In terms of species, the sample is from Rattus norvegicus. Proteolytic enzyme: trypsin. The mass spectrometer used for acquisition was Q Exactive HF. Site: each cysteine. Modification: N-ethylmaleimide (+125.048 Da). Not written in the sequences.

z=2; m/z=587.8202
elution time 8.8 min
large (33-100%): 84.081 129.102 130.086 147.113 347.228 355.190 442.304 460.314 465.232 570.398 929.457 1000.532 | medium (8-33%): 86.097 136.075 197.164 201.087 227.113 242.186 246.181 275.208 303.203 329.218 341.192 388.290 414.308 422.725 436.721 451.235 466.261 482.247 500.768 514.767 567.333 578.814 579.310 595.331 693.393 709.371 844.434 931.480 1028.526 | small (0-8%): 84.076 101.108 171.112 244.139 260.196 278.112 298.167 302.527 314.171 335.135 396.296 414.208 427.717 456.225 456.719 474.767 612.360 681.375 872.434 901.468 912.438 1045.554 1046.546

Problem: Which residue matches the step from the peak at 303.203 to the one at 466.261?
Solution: Taking the difference yields 163.058, in agreement with tyrosine (Y), residue mass 163.063.

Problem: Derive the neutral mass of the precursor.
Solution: 1173.626 Da, from (m/z − 1.00728) × 2.

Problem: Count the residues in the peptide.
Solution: 10 residues in total.

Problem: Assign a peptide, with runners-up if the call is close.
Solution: SRTHINYGVK, probability 0.99

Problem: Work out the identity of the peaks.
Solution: 84.081 (immonium K-NH3) | 86.097 (immonium L/I) | 101.108 (immonium K) | 129.102 (y1-H2O) | 130.086 (y1-NH3) | 136.075 (immonium Y) | 147.113 (y1) | 227.113 (b2-NH3) | 244.139 (b2) | 246.181 (y2) | 278.112 (internal-NY) | 298.167 (b5++) | 303.203 (y3) | 335.135 (internal-NYG) | 355.190 (b6++) | 427.717 (b7-H2O++) | 436.721 (b7++) | 456.225 (b8-H2O++) | 456.719 (b8-NH3++) | 465.232 (b8++) | 466.261 (y4) | 482.247 (b4) | 514.767 (b9++) | 567.333 (a5) | 578.814 (prec-H2O++) | 579.310 (prec-NH3++) | 595.331 (b5) | 681.375 (a6) | 693.393 (y6) | 709.371 (b6) | 872.434 (b7) | 901.468 (a8) | 912.438 (b8-NH3) | 929.457 (b8) | 1000.532 (a9) | 1028.526 (b9)

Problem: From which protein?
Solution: Trifunctional enzyme subunit alpha, mitochondrial (Hadha, Q64428), residues 37 to 46.